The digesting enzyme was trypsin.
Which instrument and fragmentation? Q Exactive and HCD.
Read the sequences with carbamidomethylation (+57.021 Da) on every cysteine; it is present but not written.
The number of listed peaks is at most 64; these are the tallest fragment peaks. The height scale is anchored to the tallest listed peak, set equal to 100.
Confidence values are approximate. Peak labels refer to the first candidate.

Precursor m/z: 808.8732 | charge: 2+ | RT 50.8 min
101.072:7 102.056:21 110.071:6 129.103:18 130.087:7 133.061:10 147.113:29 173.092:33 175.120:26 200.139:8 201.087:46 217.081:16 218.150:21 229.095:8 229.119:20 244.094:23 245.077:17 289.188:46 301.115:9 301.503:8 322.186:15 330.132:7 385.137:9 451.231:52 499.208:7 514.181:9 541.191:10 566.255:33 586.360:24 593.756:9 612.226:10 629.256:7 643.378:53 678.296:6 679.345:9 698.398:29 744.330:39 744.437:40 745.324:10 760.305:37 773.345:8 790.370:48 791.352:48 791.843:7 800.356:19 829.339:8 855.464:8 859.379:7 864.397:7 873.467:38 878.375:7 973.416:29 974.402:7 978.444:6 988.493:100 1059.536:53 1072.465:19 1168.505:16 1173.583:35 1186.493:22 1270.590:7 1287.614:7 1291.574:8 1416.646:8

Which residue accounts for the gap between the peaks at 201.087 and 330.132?
It works out to 129.045, which fits glutamate (E) (residue mass 129.043).

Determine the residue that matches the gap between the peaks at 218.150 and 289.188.
A difference of 71.038 is observed; it matches alanine (A), residue mass 71.037.

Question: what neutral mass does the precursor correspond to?
It is 1615.732 Da, since (m/z − 1.00728) × 2 gives that value.

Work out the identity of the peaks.
* 988.493 = y10
* 1059.536 = y11
* 643.378 = y7
* 201.087 = b2
* 289.188 = y3
* 744.437 = y8
* 873.467 = y9
* 1173.583 = y12
* 173.092 = a2
* 147.113 = y1
* 586.360 = y6
* 244.094 = int(EN)
* 102.056 = imm(E)
* 218.150 = y2
* 800.356 = precursor-NH3^2+
* 129.103 = y1-H2O
* 245.077 = int(DE)
* 217.081 = int(DE-CO)
* 612.226 = b6-NH3
* 541.191 = b5-NH3
* 301.115 = int(NAD)
* 229.095 = int(NN)
* 1416.646 = y14
* 773.345 = y15^2+
* 200.139 = y2-H2O
* 855.464 = y9-H2O
* 330.132 = b3
* 130.087 = y1-NH3
* 1270.590 = y13-NH3
* 629.256 = b6
* 1287.614 = y13

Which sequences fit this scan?
AEENNADETGPSLAAK (very strong, 99%)